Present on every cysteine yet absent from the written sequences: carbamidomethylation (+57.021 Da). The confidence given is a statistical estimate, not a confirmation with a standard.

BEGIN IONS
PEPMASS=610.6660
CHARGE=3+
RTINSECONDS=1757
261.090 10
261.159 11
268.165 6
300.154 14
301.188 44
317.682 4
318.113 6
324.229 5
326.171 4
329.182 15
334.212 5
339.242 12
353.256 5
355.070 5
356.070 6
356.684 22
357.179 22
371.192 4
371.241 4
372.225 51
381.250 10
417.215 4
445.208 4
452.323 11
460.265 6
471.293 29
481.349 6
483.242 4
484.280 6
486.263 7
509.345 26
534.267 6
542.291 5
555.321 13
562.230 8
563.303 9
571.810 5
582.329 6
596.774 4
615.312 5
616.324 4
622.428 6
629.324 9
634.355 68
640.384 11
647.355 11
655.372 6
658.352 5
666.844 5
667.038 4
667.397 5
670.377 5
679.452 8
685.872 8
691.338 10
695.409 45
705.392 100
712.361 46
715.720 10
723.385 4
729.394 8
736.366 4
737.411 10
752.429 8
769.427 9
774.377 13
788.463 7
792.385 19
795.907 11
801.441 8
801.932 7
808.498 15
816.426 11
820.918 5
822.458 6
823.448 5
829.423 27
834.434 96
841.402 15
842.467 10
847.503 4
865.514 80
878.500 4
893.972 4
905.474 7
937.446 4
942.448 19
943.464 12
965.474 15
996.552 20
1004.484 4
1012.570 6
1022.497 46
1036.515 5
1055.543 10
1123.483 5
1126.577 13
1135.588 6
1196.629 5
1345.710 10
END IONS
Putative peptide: DAGIKPILGMEAYVAGPK (secure)
Mods: none; Calculated monoisotopic mass: 1828.9757 Da; Error: +0.3 ppm; Explained intensity: 57%; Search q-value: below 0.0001; Observed mass: 1828.976 Da
Peaks accounted for: 261.090 = internal ME, 301.188 = y3+, 317.682 = y6++, 318.113 = internal GME, 324.229 = internal PIL, 329.182 = a4+, 339.242 = internal IKP, 357.179 = b4+, 372.225 = y4+, 381.250 = internal PILG, 452.323 = internal IKPI, 471.293 = y5+, 483.242 = y9++, 563.303 = b11++, 582.329 = b6+, 616.324 = y12-NH3++, 634.355 = y6+, 695.409 = b7+, 705.392 = y7+, 737.411 = y14++, 808.498 = b8+, 816.426 = y8-H2O+, 822.458 = y16++, 834.434 = y8+, 847.503 = b9-H2O+, 865.514 = b9+, 965.474 = y9+, 996.552 = b10+, 1004.484 = y10-H2O+, 1022.497 = y10+, 1135.588 = y11+, 1196.629 = b12+, 1345.710 = y13+

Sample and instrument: Organism of origin: Myxococcus xanthus. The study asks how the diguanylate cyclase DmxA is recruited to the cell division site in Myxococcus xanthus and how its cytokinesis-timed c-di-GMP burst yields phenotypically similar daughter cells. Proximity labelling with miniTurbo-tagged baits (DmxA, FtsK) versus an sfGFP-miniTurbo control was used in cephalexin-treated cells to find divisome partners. Protease used: trypsin. MS/MS on Orbitrap Exploris 480, fragmentation by HCD.